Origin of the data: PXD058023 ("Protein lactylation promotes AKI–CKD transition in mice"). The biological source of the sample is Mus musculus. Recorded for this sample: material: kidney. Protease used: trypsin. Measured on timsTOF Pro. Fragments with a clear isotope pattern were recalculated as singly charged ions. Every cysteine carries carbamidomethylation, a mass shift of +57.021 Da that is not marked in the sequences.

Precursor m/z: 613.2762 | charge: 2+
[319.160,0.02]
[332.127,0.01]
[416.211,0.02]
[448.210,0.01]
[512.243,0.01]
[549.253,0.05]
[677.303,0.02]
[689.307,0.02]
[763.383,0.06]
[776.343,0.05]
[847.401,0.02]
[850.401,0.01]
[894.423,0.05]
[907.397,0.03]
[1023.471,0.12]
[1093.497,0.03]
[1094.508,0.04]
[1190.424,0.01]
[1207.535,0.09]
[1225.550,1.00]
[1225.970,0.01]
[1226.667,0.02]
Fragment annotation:
y3 +DGK: 319.16
y4 +E: 448.21
y5 +T: 549.25
y6 +K(+86.04): 763.38
y7 +M: 894.42
y8 +E: 1023.47
y8^2: 512.24
y9 +A: 1094.51
b3 +MAE: 332.13
b5 +MK(+86.04): 677.30
b7 +TE: 907.40
parent: 1225.55
Matches: {"MAEMK(+86.04)TEDGK": "strong, 90%"}
Mods: hydroxyisobutyrylation on K5 | Precursor error: +1.0 ppm | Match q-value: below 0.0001 | Protein match: Vacuolar protein sorting-associated protein 26A (Vps26a, P40336) | Organism: Mus musculus | Stretches of unproven order: D8-K10